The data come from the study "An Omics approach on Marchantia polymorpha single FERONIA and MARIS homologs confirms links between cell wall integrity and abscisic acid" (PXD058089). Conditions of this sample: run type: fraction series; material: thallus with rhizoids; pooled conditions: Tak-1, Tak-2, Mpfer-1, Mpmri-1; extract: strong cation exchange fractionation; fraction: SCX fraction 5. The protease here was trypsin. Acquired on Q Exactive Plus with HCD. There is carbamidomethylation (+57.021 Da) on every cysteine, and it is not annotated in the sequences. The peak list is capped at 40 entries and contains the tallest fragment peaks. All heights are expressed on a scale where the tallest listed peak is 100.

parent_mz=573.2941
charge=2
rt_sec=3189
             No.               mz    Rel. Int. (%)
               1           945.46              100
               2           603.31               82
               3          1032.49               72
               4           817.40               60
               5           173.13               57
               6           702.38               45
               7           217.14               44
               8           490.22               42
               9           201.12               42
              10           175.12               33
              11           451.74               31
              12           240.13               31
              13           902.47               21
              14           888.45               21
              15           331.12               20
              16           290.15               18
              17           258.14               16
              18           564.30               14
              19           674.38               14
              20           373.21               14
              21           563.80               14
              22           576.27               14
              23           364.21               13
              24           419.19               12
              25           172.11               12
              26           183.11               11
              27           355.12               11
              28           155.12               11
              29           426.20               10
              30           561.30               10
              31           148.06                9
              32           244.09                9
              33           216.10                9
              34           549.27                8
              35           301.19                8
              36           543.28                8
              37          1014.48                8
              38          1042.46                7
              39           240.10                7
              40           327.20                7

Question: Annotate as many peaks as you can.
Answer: 173.13: a2, 175.12: y1, 183.11: b2-H2O, 201.12: b2, 216.10: internal-SGA, 240.13: b3-H2O, 244.09: internal-GAD, 258.14: b3, 290.15: y2, 331.12: internal-SGAD, 419.19: y3, 426.20: b5-H2O, 490.22: y4, 543.28: b6, 603.31: y5, 702.38: y6, 817.40: y7, 945.46: y9, 1014.48: y10-H2O, 1032.49: y10

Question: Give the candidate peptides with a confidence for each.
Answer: LSGADVLAEDR, 0.99

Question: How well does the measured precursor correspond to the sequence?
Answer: Using the theoretical m/z of 573.2935, one obtains an error of +1.1 ppm.

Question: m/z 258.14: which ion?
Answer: Ion b3 is the peak at m/z 258.14: the first 3 residues (LSG), charge 1+.

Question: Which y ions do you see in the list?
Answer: y1, y2, y3, y4, y5, y6, y7, y9 and y10.